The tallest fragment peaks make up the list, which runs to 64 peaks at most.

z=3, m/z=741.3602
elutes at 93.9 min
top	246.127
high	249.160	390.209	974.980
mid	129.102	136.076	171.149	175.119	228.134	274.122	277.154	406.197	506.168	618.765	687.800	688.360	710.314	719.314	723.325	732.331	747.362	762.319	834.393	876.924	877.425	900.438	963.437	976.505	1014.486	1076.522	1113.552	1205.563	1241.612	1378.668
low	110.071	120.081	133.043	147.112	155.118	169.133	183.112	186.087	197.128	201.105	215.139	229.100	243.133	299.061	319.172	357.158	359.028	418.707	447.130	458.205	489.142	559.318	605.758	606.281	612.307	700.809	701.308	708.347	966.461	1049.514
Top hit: C(cam)IPVC(cam)TIHQVNPDEVTSPR
Confidence in the match: 0.99
Modified residues: carbamidomethylation on C1 and carbamidomethylation on C5 | Molecular formula: C93H152N28O31S2 | Precursor error: -1.4 ppm | Neutral mass: 2221.059 Da | Residues the ladder does not order: C1-I2, P3-V4, C5-I7, P12-D13, V15-P18
Fragment ions: 110.071 is immonium H | 133.043 is a1 | 175.119 is y1 | 246.127 is a2 | 274.122 is b2 | 357.158 is int. PVC(cam) | 458.205 is int. PVC(cam)T | 559.318 is y5 | 612.307 is y11-H2O^2+ | 688.360 is y6 | 708.347 is int. PVC(cam)TIH | 876.924 is y15^2+ | 877.425 is y15^2+ M+1 | 900.438 is y8 | 966.461 is y17-NH3^2+ | 974.980 is y17^2+ | 1014.486 is y9 | 1113.552 is y10 | 1241.612 is y11 | 1378.668 is y12

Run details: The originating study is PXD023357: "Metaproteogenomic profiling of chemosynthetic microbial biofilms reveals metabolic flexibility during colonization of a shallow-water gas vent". Experimental condition: organism: microbial mat metagenome (Epsilon- and Gammaproteobacteria); material: filamentous microbial biofilm; setting: shallow-water marine gas vent, about 3 m depth; extract: total protein, Laemmli buffer and urea, in-gel trypsin digest; method: label-free nanoLC-MS/MS, C18, Q Exactive HF, data-dependent acquisition. Proteins were proteolysed with trypsin.